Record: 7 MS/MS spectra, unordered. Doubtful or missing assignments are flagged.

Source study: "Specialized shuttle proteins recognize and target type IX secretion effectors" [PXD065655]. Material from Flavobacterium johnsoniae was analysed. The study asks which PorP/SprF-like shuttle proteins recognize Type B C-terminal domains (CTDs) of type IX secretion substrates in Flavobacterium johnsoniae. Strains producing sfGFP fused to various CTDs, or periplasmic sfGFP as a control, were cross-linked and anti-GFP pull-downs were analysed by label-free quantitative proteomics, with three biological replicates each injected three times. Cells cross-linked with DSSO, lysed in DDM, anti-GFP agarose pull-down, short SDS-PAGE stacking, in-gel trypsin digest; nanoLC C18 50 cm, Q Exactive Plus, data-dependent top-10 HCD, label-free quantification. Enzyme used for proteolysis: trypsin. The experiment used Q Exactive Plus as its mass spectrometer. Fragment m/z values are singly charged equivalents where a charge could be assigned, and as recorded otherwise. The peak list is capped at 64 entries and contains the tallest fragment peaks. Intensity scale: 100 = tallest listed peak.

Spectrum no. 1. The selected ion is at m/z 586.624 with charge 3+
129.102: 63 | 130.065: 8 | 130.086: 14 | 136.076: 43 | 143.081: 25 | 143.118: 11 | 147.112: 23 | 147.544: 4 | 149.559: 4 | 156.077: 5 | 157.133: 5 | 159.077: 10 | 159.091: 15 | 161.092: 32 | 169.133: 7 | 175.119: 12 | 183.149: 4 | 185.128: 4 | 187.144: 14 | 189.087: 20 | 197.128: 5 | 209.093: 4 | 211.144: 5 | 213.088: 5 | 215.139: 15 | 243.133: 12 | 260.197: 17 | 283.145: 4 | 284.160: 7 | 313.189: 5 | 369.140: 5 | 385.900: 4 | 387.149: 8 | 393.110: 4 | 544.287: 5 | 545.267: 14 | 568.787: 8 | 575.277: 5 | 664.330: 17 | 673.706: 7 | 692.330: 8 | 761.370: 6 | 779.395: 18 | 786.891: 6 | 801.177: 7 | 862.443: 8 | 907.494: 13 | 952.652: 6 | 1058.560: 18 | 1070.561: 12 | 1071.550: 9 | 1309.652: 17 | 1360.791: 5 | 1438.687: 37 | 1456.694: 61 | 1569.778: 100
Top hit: STIEEQYKE[+57.0215]FGEIK (40%); else STIEEQYKEFGE[+57.0215]IK (30%)
Neutral mass: 1756.850 Da
Fragment annotation for the leading candidate:
129.102: 63 (y1-H2O) | 130.065: 8 (?) | 130.086: 14 (y1-NH3) | 136.076: 43 (imm(Y)) | 143.081: 25 (?) | 143.118: 11 (?) | 147.112: 23 (y1) | 147.544: 4 (?) | 149.559: 4 (?) | 156.077: 5 (?) | 157.133: 5 (?) | 159.077: 10 (?) | 159.091: 15 (?) | 161.092: 32 (a2) | 169.133: 7 (?) | 175.119: 12 (?) | 183.149: 4 (?) | 185.128: 4 (?) | 187.144: 14 (int(TI-CO)) | 189.087: 20 (b2) | 197.128: 5 (int(TI-H2O)) | 209.093: 4 (?) | 211.144: 5 (?) | 213.088: 5 (?) | 215.139: 15 (int(TI)) | 243.133: 12 (int(IE)) | 260.197: 17 (y2) | 283.145: 4 (?) | 284.160: 7 (b3-H2O) | 313.189: 5 (?) | 369.140: 5 (int(EEQ-H2O)) | 385.900: 4 (?) | 387.149: 8 (int(EEQ)) | 393.110: 4 (?) | 544.287: 5 (?) | 545.267: 14 (?) | 568.787: 8 (?) | 575.277: 5 (?) | 664.330: 17 (y10²⁺) | 673.706: 7 (?) | 692.330: 8 (?) | 761.370: 6 (?) | 779.395: 18 (y6) | 786.891: 6 (?) | 801.177: 7 (?) | 862.443: 8 (?) | 907.494: 13 (y7) | 952.652: 6 (?) | 1058.560: 18 (?) | 1070.561: 12 (y8) | 1071.550: 9 (?) | 1309.652: 17 (y10-H2O) | 1360.791: 5 (?) | 1438.687: 37 (y11-H2O) | 1456.694: 61 (y11) | 1569.778: 100 (y12)

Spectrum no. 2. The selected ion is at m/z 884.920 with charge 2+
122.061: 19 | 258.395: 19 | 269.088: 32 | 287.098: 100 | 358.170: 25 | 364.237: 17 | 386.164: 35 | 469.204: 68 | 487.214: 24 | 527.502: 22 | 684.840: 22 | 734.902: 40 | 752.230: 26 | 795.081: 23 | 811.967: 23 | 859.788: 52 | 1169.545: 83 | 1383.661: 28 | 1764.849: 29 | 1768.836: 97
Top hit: [+27.9949]-GSNVTITGNYKDTENK (35%)
Neutral mass: 1767.825 Da
Fragment annotation:
122.061: 19 (?) | 258.395: 19 (?) | 269.088: 32 (b3-H2O) | 287.098: 100 (b3) | 358.170: 25 (a4) | 364.237: 17 (?) | 386.164: 35 (b4) | 469.204: 68 (b5-H2O) | 487.214: 24 (b5) | 527.502: 22 (?) | 684.840: 22 (?) | 734.902: 40 (?) | 752.230: 26 (?) | 795.081: 23 (?) | 811.967: 23 (?) | 859.788: 52 (?) | 1169.545: 83 (y10) | 1383.661: 28 (y12) | 1764.849: 29 (?) | 1768.836: 97 (prec)

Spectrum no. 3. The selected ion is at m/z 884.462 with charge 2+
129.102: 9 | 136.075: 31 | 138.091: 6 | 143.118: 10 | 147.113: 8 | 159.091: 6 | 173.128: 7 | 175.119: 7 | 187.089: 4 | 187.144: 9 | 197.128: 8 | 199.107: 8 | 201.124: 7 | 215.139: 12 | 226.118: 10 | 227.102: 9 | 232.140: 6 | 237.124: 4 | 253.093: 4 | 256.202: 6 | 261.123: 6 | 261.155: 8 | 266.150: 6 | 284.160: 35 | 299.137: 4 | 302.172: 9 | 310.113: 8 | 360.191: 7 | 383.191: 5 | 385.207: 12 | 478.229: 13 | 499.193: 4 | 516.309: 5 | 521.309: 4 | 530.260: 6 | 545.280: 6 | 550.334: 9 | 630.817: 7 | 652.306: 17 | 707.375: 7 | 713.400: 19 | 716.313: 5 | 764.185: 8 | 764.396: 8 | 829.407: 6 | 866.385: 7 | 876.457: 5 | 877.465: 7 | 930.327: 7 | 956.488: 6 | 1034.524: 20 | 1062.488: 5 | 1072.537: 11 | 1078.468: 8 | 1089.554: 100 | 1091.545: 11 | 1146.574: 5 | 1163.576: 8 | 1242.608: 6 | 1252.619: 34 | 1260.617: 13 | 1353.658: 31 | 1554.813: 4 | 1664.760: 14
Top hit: ITSLTYPEVGE[+57.0215]FLNK (65%); else ITSLTYPE[+57.0215]VGEFLNK (10%)
Neutral mass: 1766.909 Da
Fragment annotation for the leading candidate:
129.102: 9 (y1-H2O) | 136.075: 31 (imm(Y)) | 138.091: 6 (?) | 143.118: 10 (?) | 147.113: 8 (y1) | 159.091: 6 (?) | 173.128: 7 (int(SL-CO)) | 175.119: 7 (?) | 187.089: 4 (?) | 187.144: 9 (a2) | 197.128: 8 (b2-H2O) | 199.107: 8 (int(PE-CO)) | 201.124: 7 (int(SL)) | 215.139: 12 (b2) | 226.118: 10 (?) | 227.102: 9 (int(PE)) | 232.140: 6 (?) | 237.124: 4 (?) | 253.093: 4 (?) | 256.202: 6 (?) | 261.123: 6 (int(YP)) | 261.155: 8 (y2) | 266.150: 6 (?) | 284.160: 35 (b3-H2O) | 299.137: 4 (?) | 302.172: 9 (b3) | 310.113: 8 (?) | 360.191: 7 (?) | 383.191: 5 (int(PEVG)) | 385.207: 12 (?) | 478.229: 13 (?) | 499.193: 4 (?) | 516.309: 5 (b5) | 521.309: 4 (y4) | 530.260: 6 (?) | 545.280: 6 (y9²⁺) | 550.334: 9 (?) | 630.817: 7 (?) | 652.306: 17 (?) | 707.375: 7 (y5) | 713.400: 19 (?) | 716.313: 5 (?) | 764.185: 8 (?) | 764.396: 8 (y6) | 829.407: 6 (?) | 866.385: 7 (?) | 876.457: 5 (?) | 877.465: 7 (?) | 930.327: 7 (?) | 956.488: 6 (?) | 1034.524: 20 (?) | 1062.488: 5 (?) | 1072.537: 11 (y9-NH3) | 1078.468: 8 (?) | 1089.554: 100 (y9) | 1091.545: 11 (?) | 1146.574: 5 (?) | 1163.576: 8 (?) | 1242.608: 6 (?) | 1252.619: 34 (y10) | 1260.617: 13 (?) | 1353.658: 31 (y11) | 1554.813: 4 (?) | 1664.760: 14 (?)

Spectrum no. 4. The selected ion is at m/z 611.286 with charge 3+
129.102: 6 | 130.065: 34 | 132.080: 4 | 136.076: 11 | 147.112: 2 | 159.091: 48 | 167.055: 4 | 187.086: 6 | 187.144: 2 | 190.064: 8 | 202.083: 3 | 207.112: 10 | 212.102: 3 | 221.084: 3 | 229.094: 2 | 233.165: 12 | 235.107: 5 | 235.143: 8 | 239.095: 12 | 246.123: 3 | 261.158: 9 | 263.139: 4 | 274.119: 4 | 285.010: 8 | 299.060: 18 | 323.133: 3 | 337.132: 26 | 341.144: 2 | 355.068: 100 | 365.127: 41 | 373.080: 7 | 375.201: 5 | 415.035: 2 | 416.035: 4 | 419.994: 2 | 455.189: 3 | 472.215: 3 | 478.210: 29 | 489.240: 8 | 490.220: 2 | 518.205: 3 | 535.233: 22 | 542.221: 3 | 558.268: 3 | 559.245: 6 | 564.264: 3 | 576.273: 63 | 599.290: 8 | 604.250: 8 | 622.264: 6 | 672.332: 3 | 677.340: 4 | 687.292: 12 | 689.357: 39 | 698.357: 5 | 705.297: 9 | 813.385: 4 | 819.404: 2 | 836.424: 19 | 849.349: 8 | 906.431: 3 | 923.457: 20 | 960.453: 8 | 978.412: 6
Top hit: [+57.0215]-C[+57.0215]FIGSTWSFISNNNK (75%)
Neutral mass: 1830.836 Da
Fragment annotation:
129.102: 6 (y1-H2O) | 130.065: 34 (?) | 132.080: 4 (?) | 136.076: 11 (?) | 147.112: 2 (y1) | 159.091: 48 (imm(W)) | 167.055: 4 (?) | 187.086: 6 (?) | 187.144: 2 (?) | 190.064: 8 (a1) | 202.083: 3 (int(SN)) | 207.112: 10 (int(SF-CO)) | 212.102: 3 (?) | 221.084: 3 (?) | 229.094: 2 (int(NN)) | 233.165: 12 (?) | 235.107: 5 (int(SF)) | 235.143: 8 (?) | 239.095: 12 (?) | 246.123: 3 (int(WS-CO)) | 261.158: 9 (y2) | 263.139: 4 (?) | 274.119: 4 (int(WS)) | 285.010: 8 (?) | 299.060: 18 (?) | 323.133: 3 (?) | 337.132: 26 (a2) | 341.144: 2 (?) | 355.068: 100 (?) | 365.127: 41 (b2) | 373.080: 7 (?) | 375.201: 5 (y3) | 415.035: 2 (?) | 416.035: 4 (?) | 419.994: 2 (?) | 455.189: 3 (?) | 472.215: 3 (y4-NH3) | 478.210: 29 (b3) | 489.240: 8 (y4) | 490.220: 2 (?) | 518.205: 3 (?) | 535.233: 22 (b4) | 542.221: 3 (?) | 558.268: 3 (y5-H2O) | 559.245: 6 (y5-NH3) | 564.264: 3 (?) | 576.273: 63 (y5) | 599.290: 8 (?) | 604.250: 8 (b5-H2O) | 622.264: 6 (b5) | 672.332: 3 (y6-NH3) | 677.340: 4 (?) | 687.292: 12 (?) | 689.357: 39 (y6) | 698.357: 5 (?) | 705.297: 9 (b6-H2O) | 813.385: 4 (?) | 819.404: 2 (y7-NH3) | 836.424: 19 (y7) | 849.349: 8 (?) | 906.431: 3 (y8-NH3) | 923.457: 20 (y8) | 960.453: 8 (?) | 978.412: 6 (b8-H2O)

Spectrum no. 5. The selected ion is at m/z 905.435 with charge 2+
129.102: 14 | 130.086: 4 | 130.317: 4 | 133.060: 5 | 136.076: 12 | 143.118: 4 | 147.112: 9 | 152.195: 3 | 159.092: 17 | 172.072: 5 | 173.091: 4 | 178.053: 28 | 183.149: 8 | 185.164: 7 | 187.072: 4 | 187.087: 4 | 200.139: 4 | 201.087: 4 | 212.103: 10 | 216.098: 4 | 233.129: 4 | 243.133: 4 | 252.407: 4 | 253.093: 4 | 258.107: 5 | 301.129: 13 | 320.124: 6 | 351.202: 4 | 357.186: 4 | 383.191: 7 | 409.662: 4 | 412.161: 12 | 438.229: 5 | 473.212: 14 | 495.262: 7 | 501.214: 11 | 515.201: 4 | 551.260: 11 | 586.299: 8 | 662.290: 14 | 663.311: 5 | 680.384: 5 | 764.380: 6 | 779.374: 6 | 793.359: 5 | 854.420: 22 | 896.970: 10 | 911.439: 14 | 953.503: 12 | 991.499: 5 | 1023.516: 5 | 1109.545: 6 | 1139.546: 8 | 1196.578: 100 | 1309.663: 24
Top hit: AEGGWLGE[+57.0215]VSTEVSGFK (65%); else AEGGWLGEVSTE[+57.0215]VSGFK (5%)
Neutral mass: 1808.855 Da
Fragment annotation for the leading candidate:
129.102: 14 (y1-H2O) | 130.086: 4 (y1-NH3) | 130.317: 4 (?) | 133.060: 5 (?) | 136.076: 12 (?) | 143.118: 4 (?) | 147.112: 9 (y1) | 152.195: 3 (?) | 159.092: 17 (imm(W)) | 172.072: 5 (?) | 173.091: 4 (a2) | 178.053: 28 (?) | 183.149: 8 (?) | 185.164: 7 (?) | 187.072: 4 (int(EG)) | 187.087: 4 (?) | 200.139: 4 (?) | 201.087: 4 (b2) | 212.103: 10 (?) | 216.098: 4 (?) | 233.129: 4 (?) | 243.133: 4 (?) | 252.407: 4 (?) | 253.093: 4 (?) | 258.107: 5 (b3) | 301.129: 13 (int(GGW)) | 320.124: 6 (?) | 351.202: 4 (y3) | 357.186: 4 (?) | 383.191: 7 (?) | 409.662: 4 (?) | 412.161: 12 (?) | 438.229: 5 (y4) | 473.212: 14 (a5) | 495.262: 7 (?) | 501.214: 11 (b5) | 515.201: 4 (?) | 551.260: 11 (?) | 586.299: 8 (?) | 662.290: 14 (?) | 663.311: 5 (?) | 680.384: 5 (?) | 764.380: 6 (?) | 779.374: 6 (?) | 793.359: 5 (?) | 854.420: 22 (y8) | 896.970: 10 (?) | 911.439: 14 (?) | 953.503: 12 (y9) | 991.499: 5 (?) | 1023.516: 5 (?) | 1109.545: 6 (?) | 1139.546: 8 (y10) | 1196.578: 100 (y11) | 1309.663: 24 (y12)

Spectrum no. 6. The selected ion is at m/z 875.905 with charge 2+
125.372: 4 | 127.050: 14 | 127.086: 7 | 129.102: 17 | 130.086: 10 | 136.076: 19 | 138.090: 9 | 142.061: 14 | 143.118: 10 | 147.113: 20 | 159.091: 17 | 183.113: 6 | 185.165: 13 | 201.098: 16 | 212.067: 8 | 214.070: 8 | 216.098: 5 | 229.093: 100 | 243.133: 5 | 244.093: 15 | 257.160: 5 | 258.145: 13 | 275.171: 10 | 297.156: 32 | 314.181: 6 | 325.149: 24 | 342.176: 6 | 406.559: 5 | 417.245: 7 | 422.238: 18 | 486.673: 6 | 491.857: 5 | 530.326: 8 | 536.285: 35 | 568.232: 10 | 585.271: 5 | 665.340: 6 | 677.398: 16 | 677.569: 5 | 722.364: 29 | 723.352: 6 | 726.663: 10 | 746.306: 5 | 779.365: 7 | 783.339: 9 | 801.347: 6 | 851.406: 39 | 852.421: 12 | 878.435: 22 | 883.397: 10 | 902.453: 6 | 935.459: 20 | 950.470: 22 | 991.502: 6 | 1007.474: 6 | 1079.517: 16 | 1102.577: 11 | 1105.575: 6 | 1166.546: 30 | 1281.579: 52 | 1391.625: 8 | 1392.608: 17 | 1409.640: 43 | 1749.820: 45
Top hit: [+57.0215]-NGLQDSEVEWNFQK (50%)
Neutral mass: 1749.795 Da
Fragment annotation:
125.372: 4 (?) | 127.050: 14 (?) | 127.086: 7 (?) | 129.102: 17 (y1-H2O) | 130.086: 10 (y1-NH3) | 136.076: 19 (?) | 138.090: 9 (?) | 142.061: 14 (?) | 143.118: 10 (?) | 147.113: 20 (y1) | 159.091: 17 (imm(W)) | 183.113: 6 (?) | 185.165: 13 (?) | 201.098: 16 (a2) | 212.067: 8 (b2-NH3) | 214.070: 8 (?) | 216.098: 5 (int(QD-CO)) | 229.093: 100 (b2) | 243.133: 5 (?) | 244.093: 15 (int(QD)) | 257.160: 5 (y2-H2O) | 258.145: 13 (y2-NH3) | 275.171: 10 (y2) | 297.156: 32 (?) | 314.181: 6 (a3) | 325.149: 24 (b3-NH3) | 342.176: 6 (b3) | 406.559: 5 (?) | 417.245: 7 (?) | 422.238: 18 (y3) | 486.673: 6 (?) | 491.857: 5 (?) | 530.326: 8 (?) | 536.285: 35 (y4) | 568.232: 10 (b5-NH3) | 585.271: 5 (b5) | 665.340: 6 (?) | 677.398: 16 (?) | 677.569: 5 (?) | 722.364: 29 (y5) | 723.352: 6 (?) | 726.663: 10 (?) | 746.306: 5 (?) | 779.365: 7 (?) | 783.339: 9 (b7-H2O) | 801.347: 6 (b7) | 851.406: 39 (y6) | 852.421: 12 (?) | 878.435: 22 (?) | 883.397: 10 (?) | 902.453: 6 (?) | 935.459: 20 (?) | 950.470: 22 (y7) | 991.502: 6 (?) | 1007.474: 6 (?) | 1079.517: 16 (y8) | 1102.577: 11 (?) | 1105.575: 6 (?) | 1166.546: 30 (y9) | 1281.579: 52 (y10) | 1391.625: 8 (y11-H2O) | 1392.608: 17 (y11-NH3) | 1409.640: 43 (y11) | 1749.820: 45 (?)

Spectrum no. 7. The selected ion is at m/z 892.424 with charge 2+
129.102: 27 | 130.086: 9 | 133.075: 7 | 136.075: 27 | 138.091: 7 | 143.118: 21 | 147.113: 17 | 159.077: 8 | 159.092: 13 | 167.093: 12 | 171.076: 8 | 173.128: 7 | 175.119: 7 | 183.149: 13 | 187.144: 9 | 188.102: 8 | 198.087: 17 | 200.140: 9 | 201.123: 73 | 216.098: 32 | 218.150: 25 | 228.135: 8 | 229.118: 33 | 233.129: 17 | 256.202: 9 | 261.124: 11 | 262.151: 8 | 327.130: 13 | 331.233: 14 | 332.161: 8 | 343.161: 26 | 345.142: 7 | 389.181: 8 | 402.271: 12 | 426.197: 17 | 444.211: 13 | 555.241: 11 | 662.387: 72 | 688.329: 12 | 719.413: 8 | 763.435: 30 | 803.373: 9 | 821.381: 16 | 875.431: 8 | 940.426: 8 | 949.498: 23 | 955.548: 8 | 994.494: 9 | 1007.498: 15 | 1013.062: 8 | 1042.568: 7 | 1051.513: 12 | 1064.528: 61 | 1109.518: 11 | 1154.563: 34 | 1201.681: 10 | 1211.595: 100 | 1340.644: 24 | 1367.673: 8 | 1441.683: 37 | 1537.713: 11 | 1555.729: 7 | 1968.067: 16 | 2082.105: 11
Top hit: DINTEFDE[+57.0215]TPYALAK (75%)
Neutral mass: 1782.833 Da
Fragment annotation:
129.102: 27 (y1-H2O) | 130.086: 9 (y1-NH3) | 133.075: 7 (?) | 136.075: 27 (imm(Y)) | 138.091: 7 (?) | 143.118: 21 (?) | 147.113: 17 (y1) | 159.077: 8 (?) | 159.092: 13 (?) | 167.093: 12 (?) | 171.076: 8 (?) | 173.128: 7 (?) | 175.119: 7 (?) | 183.149: 13 (?) | 187.144: 9 (?) | 188.102: 8 (int(NT-CO)) | 198.087: 17 (int(NT-H2O)) | 200.140: 9 (y2-H2O) | 201.123: 73 (a2) | 216.098: 32 (int(NT)) | 218.150: 25 (y2) | 228.135: 8 (int(IN)) | 229.118: 33 (b2) | 233.129: 17 (int(PY-CO)) | 256.202: 9 (?) | 261.124: 11 (int(PY)) | 262.151: 8 (?) | 327.130: 13 (int(NTE-H2O)) | 331.233: 14 (y3) | 332.161: 8 (int(PYA)) | 343.161: 26 (b3) | 345.142: 7 (int(NTE)) | 389.181: 8 (?) | 402.271: 12 (y4) | 426.197: 17 (b4-H2O) | 444.211: 13 (b4) | 555.241: 11 (b5-H2O) | 662.387: 72 (y6) | 688.329: 12 (?) | 719.413: 8 (?) | 763.435: 30 (y7) | 803.373: 9 (?) | 821.381: 16 (?) | 875.431: 8 (?) | 940.426: 8 (?) | 949.498: 23 (y8) | 955.548: 8 (?) | 994.494: 9 (?) | 1007.498: 15 (?) | 1013.062: 8 (?) | 1042.568: 7 (?) | 1051.513: 12 (?) | 1064.528: 61 (y9) | 1109.518: 11 (?) | 1154.563: 34 (?) | 1201.681: 10 (?) | 1211.595: 100 (y10) | 1340.644: 24 (y11) | 1367.673: 8 (?) | 1441.683: 37 (y12) | 1537.713: 11 (y13-H2O) | 1555.729: 7 (y13) | 1968.067: 16 (?) | 2082.105: 11 (?)